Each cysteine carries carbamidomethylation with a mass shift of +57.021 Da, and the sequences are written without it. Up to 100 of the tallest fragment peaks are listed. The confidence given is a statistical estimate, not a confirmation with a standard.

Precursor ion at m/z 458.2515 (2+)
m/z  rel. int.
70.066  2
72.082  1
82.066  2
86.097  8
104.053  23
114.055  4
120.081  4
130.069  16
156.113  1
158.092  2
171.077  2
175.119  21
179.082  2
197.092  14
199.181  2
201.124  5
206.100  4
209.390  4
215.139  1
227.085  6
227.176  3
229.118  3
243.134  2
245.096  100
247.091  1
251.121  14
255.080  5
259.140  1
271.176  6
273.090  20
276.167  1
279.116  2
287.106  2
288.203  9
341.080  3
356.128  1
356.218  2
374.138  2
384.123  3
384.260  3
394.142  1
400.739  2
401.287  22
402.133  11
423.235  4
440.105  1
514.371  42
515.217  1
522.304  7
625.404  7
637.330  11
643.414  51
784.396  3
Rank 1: (+26.02)-DMEIILR
Match confidence: 0.55
Close rivals: something unlisted, 0.45
Annotation:
175.12: y1
288.20: y2
401.29: y3
514.37: y4
643.41: y5
273.09: b2
402.13: b3
515.22: b4
158.09: y1-NH3
271.18: y2-NH3
384.26: y3-NH3
625.40: y5-H2O
255.08: b2-H2O
384.12: b3-H2O
114.06: a1
245.10: a2
374.14: a3
199.18: internal II-CO
215.14: internal EI-CO
227.18: internal II
243.13: internal EI
356.22: internal EII
86.10: imm(L/I)
104.05: imm(M)

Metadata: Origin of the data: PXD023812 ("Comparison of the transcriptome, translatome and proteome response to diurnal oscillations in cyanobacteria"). Species sampled: Synechocystis sp. PCC 6803 substr. GT-I. Conditions of this sample: strain: PCC 6803 substrain GT-I; material: cells; medium: BG-11; setting: turbidostat photobioreactor, artificial day-night light regime, 7% CO2. Proteins were cut into peptides with trypsin. Spectra were acquired by HCD fragmentation; the instrument was Q Exactive HF.